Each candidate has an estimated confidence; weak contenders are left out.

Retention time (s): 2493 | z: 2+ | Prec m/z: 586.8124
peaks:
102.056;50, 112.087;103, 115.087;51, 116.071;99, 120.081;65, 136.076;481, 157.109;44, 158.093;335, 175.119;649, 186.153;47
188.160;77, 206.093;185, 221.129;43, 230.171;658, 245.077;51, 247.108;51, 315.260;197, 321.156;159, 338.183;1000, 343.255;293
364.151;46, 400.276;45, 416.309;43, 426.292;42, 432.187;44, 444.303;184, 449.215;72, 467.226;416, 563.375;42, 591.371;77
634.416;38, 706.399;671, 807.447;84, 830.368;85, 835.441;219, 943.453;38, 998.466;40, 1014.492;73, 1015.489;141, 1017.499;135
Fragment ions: 175.12 (y1); 338.18 (y2); 467.23 (y3); 830.37 (y6); 343.26 (b1); 444.30 (b2); 591.37 (b3); 706.40 (b4); 835.44 (b5); 157.11 (y1-H2O); 158.09 (y1-NH3); 321.16 (y2-NH3); 449.22 (y3-H2O); 426.29 (b2-H2O); 315.26 (a1); 416.31 (a2); 563.38 (a3); 807.45 (a5); 245.08 (int(DE)); 364.15 (int(TFD)); 102.06 (imm. E); 112.09 (imm. R-NH3); 120.08 (imm. F); 136.08 (imm. Y); 230.17 (tag ion)
Candidate: [+229.1629]-LTFDEYR
Confidence in the match: very high, 99%
Modifications: a TMT 6/10/11-plex tag on the N-terminus
Molecular formula: C51[13C]4H82N11[15N]O16
Monoisotopic mass: 1171.6076 Da
Share of listed intensity explained: 85%
Cleavages seen: 6 of 6
Neutral mass: 1171.610 Da

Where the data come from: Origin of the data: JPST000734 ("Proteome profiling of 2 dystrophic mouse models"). The specimen is from Mus musculus. Experimental condition: strain: C57BL/6 background; material: tibialis anterior muscle; health: mixed: healthy and Duchenne muscular dystrophy models; time: 80 weeks of age; multiplexed genotypes: wild type, mdx, mdx52 (3 mice each); fraction: IEF fraction 39. Protease for the digest: trypsin. Data were collected with HCD fragmentation on Q Exactive.